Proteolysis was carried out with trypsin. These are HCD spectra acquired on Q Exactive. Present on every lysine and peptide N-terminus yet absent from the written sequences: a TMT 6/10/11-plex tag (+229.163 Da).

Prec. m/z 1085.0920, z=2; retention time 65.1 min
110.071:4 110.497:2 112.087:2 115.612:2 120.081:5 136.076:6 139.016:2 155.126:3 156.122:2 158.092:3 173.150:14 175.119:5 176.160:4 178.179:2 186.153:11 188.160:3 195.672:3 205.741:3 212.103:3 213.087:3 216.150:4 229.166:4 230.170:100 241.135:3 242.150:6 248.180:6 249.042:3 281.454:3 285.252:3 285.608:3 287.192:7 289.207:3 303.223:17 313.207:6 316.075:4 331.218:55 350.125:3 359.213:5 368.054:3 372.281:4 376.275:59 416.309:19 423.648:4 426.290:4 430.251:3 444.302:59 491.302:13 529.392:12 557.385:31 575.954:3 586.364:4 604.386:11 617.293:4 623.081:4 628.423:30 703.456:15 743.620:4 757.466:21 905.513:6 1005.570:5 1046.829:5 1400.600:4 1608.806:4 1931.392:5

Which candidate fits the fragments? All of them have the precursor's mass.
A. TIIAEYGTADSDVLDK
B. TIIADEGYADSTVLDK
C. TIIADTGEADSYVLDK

Choose A, TIIAEYGTADSDVLDK. Matched b and y fragment ions: 10 for A, 8 for B and 8 for C.

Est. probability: 99%
Fragment annotation: 136.076 [immonium Y], 230.170 [cleaved tag], 303.223 [a1], 331.218 [b1], 376.275 [y1], 416.309 [a2], 426.290 [b2-H2O], 444.302 [b2], 491.302 [y2], 529.392 [a3], 557.385 [b3], 604.386 [y3], 628.423 [b4], 703.456 [y4], 757.466 [b5], 905.513 [y6]